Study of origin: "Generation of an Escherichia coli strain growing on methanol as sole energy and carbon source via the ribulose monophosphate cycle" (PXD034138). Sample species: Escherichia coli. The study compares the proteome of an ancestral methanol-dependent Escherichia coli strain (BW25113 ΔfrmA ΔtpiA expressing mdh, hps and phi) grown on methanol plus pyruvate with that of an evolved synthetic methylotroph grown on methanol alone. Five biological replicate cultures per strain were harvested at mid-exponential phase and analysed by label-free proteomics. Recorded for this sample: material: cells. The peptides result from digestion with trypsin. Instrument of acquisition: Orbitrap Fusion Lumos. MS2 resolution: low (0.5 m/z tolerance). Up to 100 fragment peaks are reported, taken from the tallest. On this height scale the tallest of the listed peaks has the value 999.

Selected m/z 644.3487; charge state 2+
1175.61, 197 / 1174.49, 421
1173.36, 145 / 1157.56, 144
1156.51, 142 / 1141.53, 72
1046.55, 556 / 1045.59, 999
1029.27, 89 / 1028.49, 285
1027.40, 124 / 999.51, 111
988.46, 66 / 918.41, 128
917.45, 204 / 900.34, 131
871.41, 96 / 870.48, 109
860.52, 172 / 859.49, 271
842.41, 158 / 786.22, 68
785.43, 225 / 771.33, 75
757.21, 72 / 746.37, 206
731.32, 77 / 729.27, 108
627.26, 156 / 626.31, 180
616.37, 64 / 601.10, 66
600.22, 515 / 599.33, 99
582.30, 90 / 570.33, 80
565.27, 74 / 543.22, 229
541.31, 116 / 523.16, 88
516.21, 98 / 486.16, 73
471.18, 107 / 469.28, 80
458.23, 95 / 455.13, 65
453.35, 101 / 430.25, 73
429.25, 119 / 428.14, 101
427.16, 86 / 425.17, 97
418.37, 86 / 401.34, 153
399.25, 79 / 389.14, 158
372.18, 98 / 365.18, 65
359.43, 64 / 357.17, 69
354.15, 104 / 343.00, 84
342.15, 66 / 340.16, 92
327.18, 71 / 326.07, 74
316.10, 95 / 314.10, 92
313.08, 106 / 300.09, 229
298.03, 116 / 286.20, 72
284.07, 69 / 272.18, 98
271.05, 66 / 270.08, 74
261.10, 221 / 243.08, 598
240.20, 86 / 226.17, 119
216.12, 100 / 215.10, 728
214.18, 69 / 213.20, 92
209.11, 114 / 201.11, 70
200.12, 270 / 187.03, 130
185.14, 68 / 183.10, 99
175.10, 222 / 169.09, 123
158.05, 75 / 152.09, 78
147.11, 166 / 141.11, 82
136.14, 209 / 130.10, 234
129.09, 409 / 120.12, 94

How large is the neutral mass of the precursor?
The m/z less the proton mass (1.00728), all multiplied by 2, is 1286.683 Da.

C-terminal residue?
K (lysine).

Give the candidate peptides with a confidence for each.
IEGEISRIENK (confident, 99%)

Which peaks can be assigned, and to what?
y1-H2O 129.09
y1 147.11
a2 215.10
b2 243.08
y2 261.10
a3 272.18
b3 300.09
y3-H2O 372.18
b4 429.25
y6 746.37
b7 785.43
y7-NH3 842.41
y7 859.49
y7 13C 860.52
a8 870.48
y8 988.46
a9 999.51
y9-NH3 1028.49
y9 1045.59
y9 13C 1046.55
b10 1141.53
y10-H2O 1156.51
y10-NH3 1157.56
y10 1174.49
y10 13C 1175.61

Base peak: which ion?
The ion y9 accounts for m/z 1045.59: the last 9 residues (GEISRIENK), charge 1+.